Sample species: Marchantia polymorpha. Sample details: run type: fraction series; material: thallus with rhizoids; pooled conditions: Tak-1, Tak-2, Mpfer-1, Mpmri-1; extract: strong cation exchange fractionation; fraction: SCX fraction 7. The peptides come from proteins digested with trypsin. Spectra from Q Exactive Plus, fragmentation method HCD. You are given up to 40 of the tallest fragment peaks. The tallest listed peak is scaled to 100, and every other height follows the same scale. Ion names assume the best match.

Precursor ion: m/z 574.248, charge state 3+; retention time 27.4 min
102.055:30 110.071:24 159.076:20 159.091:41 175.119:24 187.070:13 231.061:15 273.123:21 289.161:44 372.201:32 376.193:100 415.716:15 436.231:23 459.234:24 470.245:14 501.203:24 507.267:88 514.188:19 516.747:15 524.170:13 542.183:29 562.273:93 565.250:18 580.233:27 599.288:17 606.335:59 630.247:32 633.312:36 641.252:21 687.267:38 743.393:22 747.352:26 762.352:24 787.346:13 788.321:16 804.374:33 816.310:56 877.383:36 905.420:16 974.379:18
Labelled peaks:
imm E 102.06
int TG 159.08
imm W 159.09
y1 175.12
int EG 187.07
y5-NH3++ 273.12
y3 289.16
y4 376.19
b4 501.20
y5 562.27
b11++ 580.23
b5 630.25
y6 633.31
b6 687.27
y7 747.35
y8-NH3 787.35
a7 788.32
y8 804.37
b7 816.31
y9 905.42
b9 974.38
ID: RDDNEGETGNAWSGGR
Confidence: confident, 99%
Next best: nothing close
Modified residues: none
Theoretical neutral mass: 1719.7197 Da
Backbone bonds with an ion: 11 of 15
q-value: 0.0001
Likely interfering peptide: DDSSHVAFGGR (2+, m/z 574.26): b2 231.06, y4 436.23, y5 507.27, b5 542.18, y6 606.34, b6 641.25, y7 743.39